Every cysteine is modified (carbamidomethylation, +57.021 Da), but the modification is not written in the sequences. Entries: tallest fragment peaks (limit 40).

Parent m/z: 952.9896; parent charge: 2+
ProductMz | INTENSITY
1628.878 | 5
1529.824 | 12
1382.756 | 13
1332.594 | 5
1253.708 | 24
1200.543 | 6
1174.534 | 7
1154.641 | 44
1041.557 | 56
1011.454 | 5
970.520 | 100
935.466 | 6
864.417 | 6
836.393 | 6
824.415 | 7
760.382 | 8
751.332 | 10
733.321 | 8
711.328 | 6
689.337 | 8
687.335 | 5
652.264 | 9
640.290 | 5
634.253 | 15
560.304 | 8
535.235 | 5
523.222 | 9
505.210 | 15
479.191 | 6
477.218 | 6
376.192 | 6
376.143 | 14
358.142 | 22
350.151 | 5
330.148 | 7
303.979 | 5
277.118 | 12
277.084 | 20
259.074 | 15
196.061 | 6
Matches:
* EM(ox)VFEVLAPLAENDAIK, 99%
Elemental formula: C85H137N19O28S; Calculated monoisotopic mass: 1903.9601 Da; Mass error: +2.4 ppm; Matched intensity: 78%; Bonds covered: 9 of 16; Order taken from the database: E1-M2, P9-L10, A11-E12, N13-K17
Interpreted peaks: 259.074 [b2-H2O], 277.084 [b2], 277.118 [int FE], 358.142 [b3-H2O], 505.210 [b4-H2O], 523.222 [b4], 560.304 [y5], 634.253 [b5-H2O], 640.290 [int PLAEND], 652.264 [b5], 687.335 [b6-CH4SO], 733.321 [b6-H2O], 751.332 [b6], 760.382 [y7], 864.417 [b7], 970.520 [y9], 1041.557 [y10], 1154.641 [y11], 1253.708 [y12], 1382.756 [y13], 1529.824 [y14], 1628.878 [y15]

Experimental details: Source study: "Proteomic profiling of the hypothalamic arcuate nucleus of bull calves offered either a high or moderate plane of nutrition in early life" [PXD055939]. Source species: Bos taurus. The study asks how a high versus moderate plane of nutrition from 2 to 12 weeks of age affects the proteome of the hypothalamic arcuate nucleus in dairy bull calves, in the context of earlier reproductive development. Arcuate nucleus tissue was collected at 12 weeks of age from calves in both diet groups and analysed by label-free proteomics, alongside miRNA and mRNA sequencing. Digest: trypsin. Recorded with HCD fragmentation (instrument: Q Exactive HF).